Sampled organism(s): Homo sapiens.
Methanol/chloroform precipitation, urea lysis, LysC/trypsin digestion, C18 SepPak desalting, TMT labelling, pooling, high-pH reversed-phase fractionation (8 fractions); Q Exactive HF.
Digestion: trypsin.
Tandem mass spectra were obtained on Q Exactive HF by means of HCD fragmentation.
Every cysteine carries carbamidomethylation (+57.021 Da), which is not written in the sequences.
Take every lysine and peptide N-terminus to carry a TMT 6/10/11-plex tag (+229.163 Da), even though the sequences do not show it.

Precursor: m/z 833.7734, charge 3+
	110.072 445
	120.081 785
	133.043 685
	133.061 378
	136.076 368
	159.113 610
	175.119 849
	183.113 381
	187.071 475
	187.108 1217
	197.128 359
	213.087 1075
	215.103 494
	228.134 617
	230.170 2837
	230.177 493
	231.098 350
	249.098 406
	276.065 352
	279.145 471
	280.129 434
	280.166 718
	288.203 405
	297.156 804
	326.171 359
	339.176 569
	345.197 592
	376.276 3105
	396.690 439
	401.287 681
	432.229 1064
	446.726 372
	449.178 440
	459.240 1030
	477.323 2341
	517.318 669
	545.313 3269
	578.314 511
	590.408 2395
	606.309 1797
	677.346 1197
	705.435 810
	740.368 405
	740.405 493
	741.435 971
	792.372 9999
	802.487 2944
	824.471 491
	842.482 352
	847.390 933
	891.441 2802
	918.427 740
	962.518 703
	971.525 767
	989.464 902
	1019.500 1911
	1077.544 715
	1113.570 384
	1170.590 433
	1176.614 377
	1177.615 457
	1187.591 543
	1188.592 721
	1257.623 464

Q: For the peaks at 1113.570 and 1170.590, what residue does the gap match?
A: Gap of 57.020 observed, consistent with residue mass 57.021 for glycine (G).

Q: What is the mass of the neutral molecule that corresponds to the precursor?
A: 2498.298 Da; that is (m/z − 1.00728) times 3.

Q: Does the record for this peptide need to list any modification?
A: Modifications to report: none.

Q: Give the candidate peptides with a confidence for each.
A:
* DSIPVTELSASGPFESHDLLR (very strong)

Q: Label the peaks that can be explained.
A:
175.119,y1 +R
288.203,y2 +L
401.287,y3 +L
740.405,y6 +SHD
1113.570,y9 +PFE
1170.590,y10 +G
1257.623,y11 +S
345.197,b1 +D
432.229,b2 +S
545.313,b3 +I
741.435,b5 +PV
842.482,b6 +T
971.525,b7 +E
824.471,b6-H2O
517.318,a3
110.072,immonium H
120.081,immonium F
230.170,tag ion